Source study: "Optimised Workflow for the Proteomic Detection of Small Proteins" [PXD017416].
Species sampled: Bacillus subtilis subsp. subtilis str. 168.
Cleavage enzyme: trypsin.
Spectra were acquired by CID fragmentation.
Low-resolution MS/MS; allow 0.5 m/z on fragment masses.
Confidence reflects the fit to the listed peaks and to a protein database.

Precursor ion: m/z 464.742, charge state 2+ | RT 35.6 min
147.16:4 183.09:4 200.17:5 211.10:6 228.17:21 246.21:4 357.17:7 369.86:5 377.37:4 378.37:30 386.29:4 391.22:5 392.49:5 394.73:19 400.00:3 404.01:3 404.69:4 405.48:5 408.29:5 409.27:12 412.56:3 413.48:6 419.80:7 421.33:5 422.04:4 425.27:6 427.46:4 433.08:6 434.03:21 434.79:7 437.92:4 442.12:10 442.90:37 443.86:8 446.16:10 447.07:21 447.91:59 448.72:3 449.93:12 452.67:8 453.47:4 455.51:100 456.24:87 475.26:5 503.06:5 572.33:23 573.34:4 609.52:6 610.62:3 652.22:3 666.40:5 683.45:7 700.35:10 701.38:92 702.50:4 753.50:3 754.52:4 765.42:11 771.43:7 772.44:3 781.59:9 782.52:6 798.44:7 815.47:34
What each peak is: 147.16 y1; 246.21 y2; 409.27 y3; 572.33 y4; 701.38 y5; 815.47 y6; 228.17 b2; 357.17 b3; 391.22 y3-H2O; 798.44 y6-NH3; 211.10 b2-NH3; 765.42 b6-NH3; 200.17 a2; 455.51 precursor-H2O++; 573.34 y4 isotope; 702.50 y5 isotope
Putative peptide: LNEYYVK - 99%
Modifications: none
Theoretical neutral mass: 927.4702 Da
Matched intensity: 41%
Bond coverage: 6 of 6
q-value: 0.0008
Species: Bacillus subtilis
Precursor neutral mass: 927.469 Da
Stretches of unproven order: none